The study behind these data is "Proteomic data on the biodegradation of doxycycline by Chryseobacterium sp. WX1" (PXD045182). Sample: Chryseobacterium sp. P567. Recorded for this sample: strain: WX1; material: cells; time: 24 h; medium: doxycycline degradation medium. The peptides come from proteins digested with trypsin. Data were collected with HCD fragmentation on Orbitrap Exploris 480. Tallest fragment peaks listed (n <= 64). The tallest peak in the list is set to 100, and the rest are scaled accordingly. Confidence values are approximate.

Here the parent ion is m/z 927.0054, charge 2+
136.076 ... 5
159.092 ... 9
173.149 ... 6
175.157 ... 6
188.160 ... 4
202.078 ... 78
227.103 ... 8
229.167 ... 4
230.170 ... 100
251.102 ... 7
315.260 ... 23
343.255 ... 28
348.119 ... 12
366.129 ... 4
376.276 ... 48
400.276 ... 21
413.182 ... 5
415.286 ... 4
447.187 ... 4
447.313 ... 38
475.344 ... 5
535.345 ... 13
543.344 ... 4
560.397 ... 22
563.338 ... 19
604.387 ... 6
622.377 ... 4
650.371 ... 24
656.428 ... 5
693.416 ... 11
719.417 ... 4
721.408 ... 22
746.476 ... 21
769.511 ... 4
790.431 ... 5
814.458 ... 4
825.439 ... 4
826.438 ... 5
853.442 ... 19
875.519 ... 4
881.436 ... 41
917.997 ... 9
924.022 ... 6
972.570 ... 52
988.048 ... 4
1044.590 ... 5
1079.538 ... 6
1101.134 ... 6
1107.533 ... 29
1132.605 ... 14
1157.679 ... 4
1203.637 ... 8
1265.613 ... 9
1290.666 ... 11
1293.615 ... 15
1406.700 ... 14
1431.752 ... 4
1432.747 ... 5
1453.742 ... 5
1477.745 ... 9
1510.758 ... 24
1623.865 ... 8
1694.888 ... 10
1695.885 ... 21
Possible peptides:
1. [+229.1629]-IGYSAC[+57.0215]PEWLAK[+229.1629] [very high, 99%]
Modified residues: a TMT 6/10/11-plex tag on the N-terminus, carbamidomethylation on C6 and a TMT 6/10/11-plex tag on K12
Formula: C80[13C]8H135N17[15N]2O22S
Mass error: +0.2 ppm
Intensity explained: 74%
Bond coverage: 11 of 11
Observed mass: 1851.996 Da
Fragment matches:
136.076 → imm. Y
159.092 → imm. W
227.103 → internal PE
230.170 → tag ion
251.102 → internal YS
315.260 → a(1)+
343.255 → b(1)+
376.276 → y(1)+
400.276 → b(2)+
413.182 → internal PEW
447.313 → y(2)+
535.345 → a(3)+
560.397 → y(3)+
563.338 → b(3)+
622.377 → a(4)+
650.371 → b(4)+
693.416 → a(5)+
721.408 → b(5)+
746.476 → y(4)+
853.442 → a(6)+
875.519 → y(5)+
881.436 → b(6)+
917.997 → prec-H2O++
972.570 → y(6)+
1079.538 → a(8)+
1107.533 → b(8)+
1132.605 → y(7)+
1203.637 → y(8)+
1265.613 → a(9)+
1290.666 → y(9)+
1293.615 → b(9)+
1406.700 → b(10)+
1453.742 → y(10)+
1477.745 → b(11)+
1510.758 → y(11)+